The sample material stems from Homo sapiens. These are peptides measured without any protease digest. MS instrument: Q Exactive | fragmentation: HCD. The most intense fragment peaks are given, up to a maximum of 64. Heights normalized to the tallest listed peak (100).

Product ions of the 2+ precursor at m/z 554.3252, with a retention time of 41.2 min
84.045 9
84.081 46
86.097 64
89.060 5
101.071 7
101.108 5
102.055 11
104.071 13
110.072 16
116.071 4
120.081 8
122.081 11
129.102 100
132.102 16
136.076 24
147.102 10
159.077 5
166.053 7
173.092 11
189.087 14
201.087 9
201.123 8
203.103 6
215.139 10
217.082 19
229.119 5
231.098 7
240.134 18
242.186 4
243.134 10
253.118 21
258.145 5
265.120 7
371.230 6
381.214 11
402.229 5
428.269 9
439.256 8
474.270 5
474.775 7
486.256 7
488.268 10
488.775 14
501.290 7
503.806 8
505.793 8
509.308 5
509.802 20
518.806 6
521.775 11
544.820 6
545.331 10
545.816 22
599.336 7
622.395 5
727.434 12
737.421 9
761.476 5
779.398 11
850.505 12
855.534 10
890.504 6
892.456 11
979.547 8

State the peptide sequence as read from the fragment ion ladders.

Precursor m/z 554.3252, charge 2+, neutral mass 1106.636 Da.

y ions read from the C-terminal end; the starting point is water plus a proton (19.018):
y2 253.118: +234.100 = a gap that could be A + Y, or F + S, or H + P
y3 381.214: +128.096 = K
y4 509.308: +128.094 = K
y5 622.395: +113.087 = L/I
y6 737.421: +115.026 = D
y7 850.505: +113.084 = L/I
y8 979.547: +129.042 = E
Gap between the last y ion and the whole peptide (MH+): 128.10 = K

b series, reading in from the N-terminus, initial value a proton (1.007):
b2 258.145: +257.138 = a gap that could be E + K, or R + T
b3 371.230: +113.085 = L/I
b4 486.256: +115.026 = D
b5 599.336: +113.080 = L/I
b6 727.434: +128.098 = K
b7 855.534: +128.100 = K
Step from the final b ion to the whole peptide (MH+ - H2O): 234.10 = a gap that could be A + Y, or F + S, or H + P

Putting the steps together: KELDLKK[234.100 Da]. This is not a full sequence. L stands for leucine or isoleucine, which have the same mass.

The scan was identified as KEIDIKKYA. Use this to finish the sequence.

YA weighs 234.100, for the gap of 234.100.
Calculated mass 1106.634 Da; observed 1106.636 Da.

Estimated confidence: near certain, 99%
Assignments: 86.10 [L/I immonium]; 84.08 [K-NH3 immonium]; 136.08 [Y immonium]; 545.82 [parent-NH3++]; 253.12 [y2]; 509.80 [b8++]; 240.13 [b2-H2O]; 850.51 [y7]; 727.43 [b6]; 381.21 [y3]; 102.06 [E immonium]; 855.53 [b7]; 737.42 [y6]; 428.27 [b7++]; 84.05 [E-H2O immonium]; 979.55 [y8]; 486.26 [b4]; 501.29 [b8-NH3++]; 599.34 [b5]; 371.23 [b3]; 101.11 [a1]; 622.40 [y5]; 509.31 [y4]; 258.15 [b2]